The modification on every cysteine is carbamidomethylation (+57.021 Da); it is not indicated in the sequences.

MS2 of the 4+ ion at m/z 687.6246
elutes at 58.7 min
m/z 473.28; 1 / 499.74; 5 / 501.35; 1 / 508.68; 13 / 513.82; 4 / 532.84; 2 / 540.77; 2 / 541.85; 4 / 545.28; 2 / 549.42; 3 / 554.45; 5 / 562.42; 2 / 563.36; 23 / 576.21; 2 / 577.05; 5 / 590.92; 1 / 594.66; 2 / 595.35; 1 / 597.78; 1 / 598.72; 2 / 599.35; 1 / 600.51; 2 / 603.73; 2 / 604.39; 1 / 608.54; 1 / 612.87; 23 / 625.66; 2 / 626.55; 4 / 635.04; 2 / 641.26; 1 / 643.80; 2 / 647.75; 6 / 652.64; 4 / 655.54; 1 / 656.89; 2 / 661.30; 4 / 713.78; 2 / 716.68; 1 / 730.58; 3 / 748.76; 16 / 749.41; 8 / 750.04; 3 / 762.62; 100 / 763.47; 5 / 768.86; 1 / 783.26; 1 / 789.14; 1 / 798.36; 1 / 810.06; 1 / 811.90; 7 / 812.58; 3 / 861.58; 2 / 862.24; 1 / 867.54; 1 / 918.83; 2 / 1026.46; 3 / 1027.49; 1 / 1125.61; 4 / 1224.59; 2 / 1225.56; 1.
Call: STEHVPPYDVVPSM[+15.9949]RPIILVGPSLK (secure, 99%)
Mods: oxidation on M14
Intensity explained: 62%
Bonds covered: 6 of 24
Observed mass: 2746.469 Da
Ion assignments:
m/z 473.28; 1 [none] / 499.74; 5 [none] / 501.35; 1 [none] / 508.68; 13 [y14+++] / 513.82; 4 [none] / 532.84; 2 [none] / 540.77; 2 [none] / 541.85; 4 [none] / 545.28; 2 [none] / 549.42; 3 [none] / 554.45; 5 [b5+] / 562.42; 2 [none] / 563.36; 23 [b10++] / 576.21; 2 [none] / 577.05; 5 [none] / 590.92; 1 [none] / 594.66; 2 [none] / 595.35; 1 [none] / 597.78; 1 [none] / 598.72; 2 [none] / 599.35; 1 [none] / 600.51; 2 [none] / 603.73; 2 [none] / 604.39; 1 [none] / 608.54; 1 [none] / 612.87; 23 [b11++] / 625.66; 2 [none] / 626.55; 4 [none] / 635.04; 2 [none] / 641.26; 1 [none] / 643.80; 2 [none] / 647.75; 6 [none] / 652.64; 4 [none] / 655.54; 1 [none] / 656.89; 2 [none] / 661.30; 4 [none] / 713.78; 2 [y7+] / 716.68; 1 [none] / 730.58; 3 [b7-H2O+] / 748.76; 16 [b7+] / 749.41; 8 [none] / 750.04; 3 [none] / 762.62; 100 [y14++] / 763.47; 5 [none] / 768.86; 1 [none] / 783.26; 1 [none] / 789.14; 1 [none] / 798.36; 1 [none] / 810.06; 1 [none] / 811.90; 7 [none] / 812.58; 3 [none] / 861.58; 2 [none] / 862.24; 1 [none] / 867.54; 1 [none] / 918.83; 2 [none] / 1026.46; 3 [b9+] / 1027.49; 1 [b9+ isotope] / 1125.61; 4 [b10+] / 1224.59; 2 [none] / 1225.56; 1 [none].

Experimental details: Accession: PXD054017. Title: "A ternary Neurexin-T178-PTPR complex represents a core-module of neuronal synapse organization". The study covers Mus musculus and Rattus norvegicus. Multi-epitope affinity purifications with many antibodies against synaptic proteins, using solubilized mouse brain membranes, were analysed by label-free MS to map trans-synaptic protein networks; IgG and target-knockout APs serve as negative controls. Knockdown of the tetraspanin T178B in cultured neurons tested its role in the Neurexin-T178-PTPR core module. Recorded for this sample: material: brain membrane fraction; treatment: affinity purification with anti-CAC1A; method: Orbitrap Elite, CID top10. The peptides result from digestion with trypsin. The peptide ions were fragmented by CID. Expect fragment mass errors of up to 0.5 m/z.